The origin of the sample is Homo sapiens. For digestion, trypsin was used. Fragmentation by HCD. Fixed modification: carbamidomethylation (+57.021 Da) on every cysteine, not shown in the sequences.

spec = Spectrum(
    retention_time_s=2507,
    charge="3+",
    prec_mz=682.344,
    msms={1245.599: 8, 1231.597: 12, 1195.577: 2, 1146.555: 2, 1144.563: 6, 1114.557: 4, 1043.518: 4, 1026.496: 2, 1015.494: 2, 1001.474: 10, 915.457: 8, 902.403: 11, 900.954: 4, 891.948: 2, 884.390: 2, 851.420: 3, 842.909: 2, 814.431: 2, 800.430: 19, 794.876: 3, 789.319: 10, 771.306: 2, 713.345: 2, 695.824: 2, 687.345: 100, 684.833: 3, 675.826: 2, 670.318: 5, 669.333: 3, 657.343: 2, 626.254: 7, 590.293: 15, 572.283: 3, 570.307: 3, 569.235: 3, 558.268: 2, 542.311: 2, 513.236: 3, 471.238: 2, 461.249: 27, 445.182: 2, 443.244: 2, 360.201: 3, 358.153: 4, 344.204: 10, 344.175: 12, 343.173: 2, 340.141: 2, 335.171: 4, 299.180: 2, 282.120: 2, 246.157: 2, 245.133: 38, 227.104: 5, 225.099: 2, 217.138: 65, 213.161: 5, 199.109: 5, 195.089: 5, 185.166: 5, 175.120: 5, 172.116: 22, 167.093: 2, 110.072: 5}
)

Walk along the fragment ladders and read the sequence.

Precursor m/z = 682.344, charge = 3+, neutral mass = 2044.010 Da.

y ions: C-terminus first, starting mass water plus a proton (19.018):
y1 175.120: +156.102 = R
y2 246.157: +71.037 = A
y3 360.201: +114.044 = N
y4 461.249: +101.048 = T
y5 590.293: +129.044 = E
y6 687.345: +97.052 = P
y7 800.430: +113.085 = L/I
y8 915.457: +115.027 = D
y9 1043.518: +128.061 = Q
y10 1144.563: +101.045 = T
y11 1231.597: +87.034 = S
Remainder from the last y ion to MH+: 813.42 = an unread stretch

b ladder from the N-terminus, baseline proton = 1.007:
b2 245.133: +244.126 = possibly F + P, or L/I + M
b3 344.204: +99.071 = V
b ion 814.431: +470.227 = an unread stretch
b ion 1245.599: +431.168 = an unread stretch

Combined: [244.126]V[470.227]STQDLPETNAR. These steps give only the mass of each gap. Leu and Ile weigh the same, so both are written L.

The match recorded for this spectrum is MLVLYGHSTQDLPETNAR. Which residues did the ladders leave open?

ML accounts for the 244.126 gap (calc. 244.125).
LYGH accounts for the 470.227 gap (calc. 470.228).
Whole peptide: calculated 2044.005 Da, measured 2044.010.

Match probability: 0.99
Assignments:
mz,ion
110.07,immonium H
167.09,internal-GH-CO
175.12,y1
185.17,internal-LV-CO
195.09,internal-GH
199.11,internal-PE-CO
213.16,internal-LV
217.14,a2
225.10,internal-HS
227.10,internal-PE
245.13,b2
246.16,y2
282.12,internal-GHS
335.17,y6-H2O^2
343.17,y3-NH3
344.18,y6^2
344.20,b3
358.15,internal-YGH
360.20,y3
445.18,internal-YGHS
461.25,y4
471.24,internal-LYGH
513.24,internal-PETNA
572.28,y5-H2O
590.29,y5
669.33,y6-H2O
670.32,y6-NH3
675.83,y12-H2O^2
684.83,y12^2
687.35,y6
713.35,y13^2
794.88,y14^2
800.43,y7
814.43,b7
842.91,y15-NH3^2
851.42,y15^2
891.95,y16-H2O^2
900.95,y16^2
915.46,y8
1026.50,y9-NH3
1043.52,y9
1144.56,y10
1231.60,y11
1245.60,b11